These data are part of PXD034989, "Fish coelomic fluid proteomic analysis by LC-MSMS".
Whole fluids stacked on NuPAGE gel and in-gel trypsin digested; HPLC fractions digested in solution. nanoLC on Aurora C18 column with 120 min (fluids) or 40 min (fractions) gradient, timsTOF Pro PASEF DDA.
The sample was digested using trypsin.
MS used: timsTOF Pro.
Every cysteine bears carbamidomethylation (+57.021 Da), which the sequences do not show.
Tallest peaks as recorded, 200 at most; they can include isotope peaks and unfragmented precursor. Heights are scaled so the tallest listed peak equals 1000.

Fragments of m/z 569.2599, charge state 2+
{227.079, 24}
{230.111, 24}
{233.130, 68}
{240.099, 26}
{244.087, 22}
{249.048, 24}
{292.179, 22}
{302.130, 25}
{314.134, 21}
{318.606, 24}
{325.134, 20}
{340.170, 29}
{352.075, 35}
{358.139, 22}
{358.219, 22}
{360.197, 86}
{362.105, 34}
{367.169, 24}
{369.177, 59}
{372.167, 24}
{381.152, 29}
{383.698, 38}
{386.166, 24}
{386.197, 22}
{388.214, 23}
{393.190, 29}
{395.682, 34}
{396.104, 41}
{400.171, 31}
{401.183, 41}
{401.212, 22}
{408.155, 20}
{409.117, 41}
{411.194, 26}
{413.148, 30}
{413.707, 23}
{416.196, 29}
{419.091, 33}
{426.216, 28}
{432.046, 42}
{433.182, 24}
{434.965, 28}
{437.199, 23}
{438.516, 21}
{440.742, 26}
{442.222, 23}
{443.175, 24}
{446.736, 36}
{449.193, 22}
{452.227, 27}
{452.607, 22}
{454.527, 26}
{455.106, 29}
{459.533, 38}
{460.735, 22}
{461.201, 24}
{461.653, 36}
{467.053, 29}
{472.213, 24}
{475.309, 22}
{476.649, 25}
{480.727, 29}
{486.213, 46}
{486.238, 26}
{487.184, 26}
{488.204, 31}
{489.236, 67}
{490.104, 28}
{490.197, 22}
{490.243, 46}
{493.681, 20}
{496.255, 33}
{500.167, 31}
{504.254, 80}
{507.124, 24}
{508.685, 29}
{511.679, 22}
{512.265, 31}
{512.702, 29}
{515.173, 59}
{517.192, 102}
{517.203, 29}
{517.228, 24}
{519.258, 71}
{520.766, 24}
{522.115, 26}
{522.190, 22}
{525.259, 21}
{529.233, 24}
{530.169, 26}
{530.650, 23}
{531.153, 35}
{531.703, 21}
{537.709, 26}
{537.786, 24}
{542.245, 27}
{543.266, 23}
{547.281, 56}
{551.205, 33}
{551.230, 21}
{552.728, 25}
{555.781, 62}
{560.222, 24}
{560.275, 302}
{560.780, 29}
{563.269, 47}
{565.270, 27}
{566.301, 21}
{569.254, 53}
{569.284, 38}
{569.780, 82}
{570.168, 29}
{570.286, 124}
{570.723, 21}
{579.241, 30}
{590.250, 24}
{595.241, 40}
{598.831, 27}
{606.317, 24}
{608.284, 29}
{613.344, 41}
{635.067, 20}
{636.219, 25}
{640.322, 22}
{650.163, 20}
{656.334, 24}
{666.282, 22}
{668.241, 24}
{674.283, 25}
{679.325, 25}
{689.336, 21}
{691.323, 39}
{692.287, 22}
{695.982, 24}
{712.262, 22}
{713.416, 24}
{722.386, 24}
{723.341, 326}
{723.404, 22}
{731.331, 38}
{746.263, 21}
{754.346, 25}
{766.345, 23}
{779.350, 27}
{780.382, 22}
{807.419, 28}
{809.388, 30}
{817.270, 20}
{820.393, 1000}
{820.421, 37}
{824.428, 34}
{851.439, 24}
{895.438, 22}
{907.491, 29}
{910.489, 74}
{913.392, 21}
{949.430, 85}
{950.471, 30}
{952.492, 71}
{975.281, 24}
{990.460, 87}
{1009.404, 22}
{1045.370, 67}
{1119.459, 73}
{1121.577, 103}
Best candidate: TSEPYAENAR - 0.99
Calculated mass: 1136.5098 Da | Matched intensity: 29% | Cleavages seen: 6 of 9 | Protein: Uncharacterized LOC116066419 (LOC116066419, A0A8D0CPY9) | Protein positions: 721-730 | Observed mass: 1136.505 Da
Matched peaks: internal SEP at 314.134, y3 at 360.197, internal AENA at 386.166, internal EPYA at 461.201, y4-NH3 at 472.213, y4 at 489.236, y4 M+1 at 490.243, b5-H2O at 560.222, y5 at 560.275, y6 at 723.341, y7 at 820.393, y8 at 949.430